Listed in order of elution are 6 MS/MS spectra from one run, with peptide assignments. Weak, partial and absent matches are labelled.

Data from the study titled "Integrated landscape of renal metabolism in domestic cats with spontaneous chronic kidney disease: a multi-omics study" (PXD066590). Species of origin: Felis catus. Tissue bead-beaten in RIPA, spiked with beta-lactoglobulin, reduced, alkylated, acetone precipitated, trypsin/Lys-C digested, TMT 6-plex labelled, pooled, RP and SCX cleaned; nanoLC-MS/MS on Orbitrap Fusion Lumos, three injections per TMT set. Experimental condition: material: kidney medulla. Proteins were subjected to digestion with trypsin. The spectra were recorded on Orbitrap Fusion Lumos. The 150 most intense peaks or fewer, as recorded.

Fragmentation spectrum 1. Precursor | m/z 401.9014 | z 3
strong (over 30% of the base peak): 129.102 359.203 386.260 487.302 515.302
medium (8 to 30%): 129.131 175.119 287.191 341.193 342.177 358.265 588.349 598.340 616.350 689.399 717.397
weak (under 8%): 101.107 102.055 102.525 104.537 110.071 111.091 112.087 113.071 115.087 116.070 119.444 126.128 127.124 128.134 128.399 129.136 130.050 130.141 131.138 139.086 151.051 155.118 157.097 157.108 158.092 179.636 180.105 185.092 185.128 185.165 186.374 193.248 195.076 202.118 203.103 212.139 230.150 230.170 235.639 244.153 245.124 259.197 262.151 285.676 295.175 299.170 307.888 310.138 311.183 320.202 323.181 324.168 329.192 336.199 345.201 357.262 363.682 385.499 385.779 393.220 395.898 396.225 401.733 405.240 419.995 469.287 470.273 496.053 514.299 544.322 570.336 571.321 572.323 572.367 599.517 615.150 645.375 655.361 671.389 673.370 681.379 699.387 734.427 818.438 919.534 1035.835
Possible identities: {"[+229.1629]-AVSEVSINR": "leaning, 65%"}
Peak identities:
- 175.119: y1
- 588.349: y5
- 717.397: y6
- 359.203: y6++
- 487.302: b3
- 616.350: b4
- 157.108: y1-H2O
- 158.092: y1-NH3
- 570.336: y5-H2O
- 571.321: y5-NH3
- 285.676: y5-H2O++
- 699.387: y6-H2O
- 598.340: b4-H2O
- 395.898: precursor-H2O+++
- 396.225: precursor-NH3+++
- 102.055: Imm-E
- 112.087: Imm-R-NH3
- 230.170: tag ion
- 126.128: reporter ion
- 127.124: reporter ion
- 128.134: reporter ion
- 129.131: reporter ion
- 129.136: reporter ion
- 130.141: reporter ion
- 131.138: reporter ion

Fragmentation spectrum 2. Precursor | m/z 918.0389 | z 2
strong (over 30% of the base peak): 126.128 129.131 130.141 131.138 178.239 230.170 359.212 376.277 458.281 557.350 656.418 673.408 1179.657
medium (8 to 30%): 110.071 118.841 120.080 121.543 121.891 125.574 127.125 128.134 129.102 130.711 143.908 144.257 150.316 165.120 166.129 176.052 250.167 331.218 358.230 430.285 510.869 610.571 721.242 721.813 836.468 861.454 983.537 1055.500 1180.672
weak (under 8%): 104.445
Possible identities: {"[+229.1629]-EVVVPVFYPAEK[+229.1629]": "confident, 99%"}
Molecular formula: C83[13C]8H141N15[15N]2O22
Peak identities:
- 376.277: y1
- 673.408: y4
- 836.468: y5
- 983.537: y6
- 1179.657: y8
- 359.212: b1
- 458.281: b2
- 557.350: b3
- 656.418: b4
- 331.218: a1
- 430.285: a2
- 120.080: Imm-F
- 230.170: tag ion
- 126.128: reporter ion
- 127.125: reporter ion
- 128.134: reporter ion
- 129.131: reporter ion
- 130.141: reporter ion
- 131.138: reporter ion

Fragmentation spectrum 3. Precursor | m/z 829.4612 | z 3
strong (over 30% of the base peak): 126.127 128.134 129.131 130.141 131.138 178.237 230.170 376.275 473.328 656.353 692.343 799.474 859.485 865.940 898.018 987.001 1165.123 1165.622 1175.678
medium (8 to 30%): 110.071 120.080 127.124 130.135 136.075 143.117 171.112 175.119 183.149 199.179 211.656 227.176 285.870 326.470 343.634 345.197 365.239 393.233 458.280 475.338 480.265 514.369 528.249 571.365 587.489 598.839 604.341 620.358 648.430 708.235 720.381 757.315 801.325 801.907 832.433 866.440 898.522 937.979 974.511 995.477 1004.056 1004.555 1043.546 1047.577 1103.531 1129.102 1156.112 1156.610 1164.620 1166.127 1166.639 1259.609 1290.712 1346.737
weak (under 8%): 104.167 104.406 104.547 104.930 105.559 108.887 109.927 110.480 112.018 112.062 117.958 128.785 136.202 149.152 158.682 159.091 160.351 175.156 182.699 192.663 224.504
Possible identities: {"[+229.1629]-YSPDFK[+229.1629]DQYQIELLLR": "confident, 99%"}
Molecular formula: C110[13C]8H182N24[15N]2O32
Peak identities:
- 175.119: y1
- 514.369: y4
- 1175.678: y9
- 1290.712: y10
- 898.018: y12++
- 1004.056: y14++
- 1047.577: y15++
- 393.233: b1
- 480.265: b2
- 692.343: b4
- 598.839: b6++
- 656.353: b7++
- 720.381: b8++
- 801.907: b9++
- 865.940: b10++
- 987.001: b12++
- 1043.546: b13++
- 365.239: a1
- 620.358: int(DFK[+229.1629])
- 832.433: int(PDFK[+229.1629]D)
- 120.080: Imm-F
- 136.075: Imm-Y
- 230.170: tag ion
- 126.127: reporter ion
- 127.124: reporter ion
- 128.134: reporter ion
- 129.131: reporter ion
- 130.135: reporter ion
- 130.141: reporter ion
- 131.138: reporter ion
- 866.440: b10++ iso1
- 898.522: y12++ iso1
- 1004.555: y14++ iso1

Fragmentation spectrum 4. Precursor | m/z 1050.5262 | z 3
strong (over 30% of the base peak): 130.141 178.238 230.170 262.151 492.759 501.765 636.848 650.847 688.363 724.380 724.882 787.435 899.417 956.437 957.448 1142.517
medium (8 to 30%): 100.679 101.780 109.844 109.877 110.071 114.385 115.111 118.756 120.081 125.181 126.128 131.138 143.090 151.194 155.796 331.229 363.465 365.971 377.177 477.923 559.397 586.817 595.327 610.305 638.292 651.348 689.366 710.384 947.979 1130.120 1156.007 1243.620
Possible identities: {"[+229.1629]-FSSHVGGTLGQFYQGVLWGPPAAADDSR": "fairly confident, 90%"}
Molecular formula: C140[13C]4H210N37[15N]O42
Peak identities:
- 262.151: y2
- 377.177: y3
- 899.417: y9
- 956.437: y10
- 1142.517: y11
- 688.363: b4
- 787.435: b5
- 501.765: b8++
- 586.817: b10++
- 650.847: b11++
- 724.380: b12++
- 947.979: b16++
- 492.759: b8-H2O++
- 110.071: Imm-H
- 120.081: Imm-F
- 230.170: tag ion
- 126.128: reporter ion
- 130.141: reporter ion
- 131.138: reporter ion
- 651.348: b11++ iso1
- 689.366: b4 iso1
- 724.882: b12++ iso1
- 957.448: y10 iso1

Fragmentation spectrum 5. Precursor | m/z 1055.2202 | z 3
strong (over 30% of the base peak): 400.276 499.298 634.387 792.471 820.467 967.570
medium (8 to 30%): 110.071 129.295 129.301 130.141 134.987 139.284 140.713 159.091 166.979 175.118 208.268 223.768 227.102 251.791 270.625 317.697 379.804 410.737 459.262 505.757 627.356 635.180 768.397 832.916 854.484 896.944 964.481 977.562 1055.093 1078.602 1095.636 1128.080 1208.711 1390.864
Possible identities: {"[+229.1629]-GLPHWPVFDQEEQYLQLNLQPAVGR": "confident, 99%"}
Molecular formula: C143[13C]4H220N37[15N]O40
Peak identities:
- 175.118: y1
- 499.298: y5
- 627.356: y6
- 854.484: y8
- 967.570: y9
- 1095.636: y10
- 1208.711: y11
- 400.276: b2
- 634.387: b4
- 317.697: b4++
- 820.467: b5
- 410.737: b5++
- 459.262: b6++
- 768.397: b11++
- 832.916: b12++
- 896.944: b13++
- 1078.602: y10-NH3
- 792.471: a5
- 110.071: Imm-H
- 159.091: Imm-W
- 130.141: reporter ion

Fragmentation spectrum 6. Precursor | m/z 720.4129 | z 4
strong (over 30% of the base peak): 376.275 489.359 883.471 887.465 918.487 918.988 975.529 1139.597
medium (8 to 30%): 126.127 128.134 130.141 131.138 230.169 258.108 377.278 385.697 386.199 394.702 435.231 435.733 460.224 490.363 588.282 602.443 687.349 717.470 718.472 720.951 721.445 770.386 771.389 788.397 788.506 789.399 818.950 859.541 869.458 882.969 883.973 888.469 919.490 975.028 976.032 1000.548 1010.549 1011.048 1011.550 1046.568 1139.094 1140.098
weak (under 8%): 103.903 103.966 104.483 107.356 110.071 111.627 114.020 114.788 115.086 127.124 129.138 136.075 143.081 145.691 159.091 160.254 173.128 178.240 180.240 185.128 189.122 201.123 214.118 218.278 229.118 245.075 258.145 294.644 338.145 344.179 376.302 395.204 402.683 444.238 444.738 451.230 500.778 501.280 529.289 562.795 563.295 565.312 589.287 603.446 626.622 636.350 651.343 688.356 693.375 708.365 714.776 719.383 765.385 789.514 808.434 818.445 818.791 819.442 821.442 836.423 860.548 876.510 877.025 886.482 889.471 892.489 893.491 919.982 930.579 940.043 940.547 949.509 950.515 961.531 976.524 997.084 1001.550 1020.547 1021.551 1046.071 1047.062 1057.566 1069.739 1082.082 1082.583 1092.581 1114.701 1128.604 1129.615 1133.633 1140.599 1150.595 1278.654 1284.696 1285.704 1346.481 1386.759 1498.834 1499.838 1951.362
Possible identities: {"[+229.1629]-DDQVTVIGAGVTLHEALAAADLLK[+229.1629]": "confident, 99%"}
Molecular formula: C122[13C]8H218N30[15N]2O40
Peak identities:
- 376.275: y1
- 489.359: y2
- 602.443: y3
- 717.470: y4
- 788.506: y5
- 859.541: y6
- 930.579: y7
- 1114.701: y9
- 940.043: y17++
- 460.224: b2
- 588.282: b3
- 687.349: b4
- 788.397: b5
- 887.465: b6
- 1000.548: b7
- 1057.566: b8
- 1128.604: b9
- 1284.696: b11
- 1498.834: b13
- 818.445: b14++
- 882.969: b15++
- 918.487: b16++
- 975.028: b17++
- 1010.549: b18++
- 1046.071: b19++
- 1139.094: b21++
- 770.386: b5-H2O
- 869.458: b6-H2O
- 115.086: int(AA-CO)
- 143.081: int(AA)
- 173.128: int(VT-CO)
- 185.128: int(AL)
- 201.123: int(VT)
- 214.118: int(AAA)
- 229.118: int(DL)
- 258.108: int(AAD)
- 258.145: int(GVT)
- 338.145: int(HEA)
- 451.230: int(LHEA)
- 110.071: Imm-H
- 230.169: tag ion
- 126.127: reporter ion
- 127.124: reporter ion
- 128.134: reporter ion
- 129.138: reporter ion
- 130.141: reporter ion
- 131.138: reporter ion
- 377.278: y1 iso1
- 490.363: y2 iso1
- 589.287: b3 iso1
- 603.446: y3 iso1
- 688.356: b4 iso1
- 718.472: y4 iso1
- 771.389: b5-H2O iso1
- 789.399: b5 iso1
- 789.514: y5 iso1
- 818.950: b14++ iso1
- 860.548: y6 iso1
- 883.471: b15++ iso1
- 883.973: b15++ iso2
- 888.469: b6 iso1
- 889.471: b6 iso2
- 918.988: b16++ iso1
- 919.490: b16++ iso2
- 940.547: y17++ iso1
- 975.529: b17++ iso1
- 976.032: b17++ iso2
- 1001.550: b7 iso1
- 1011.048: b18++ iso1
- 1011.550: b18++ iso2
- 1129.615: b9 iso1
- 1285.704: b11 iso1
- 1499.838: b13 iso1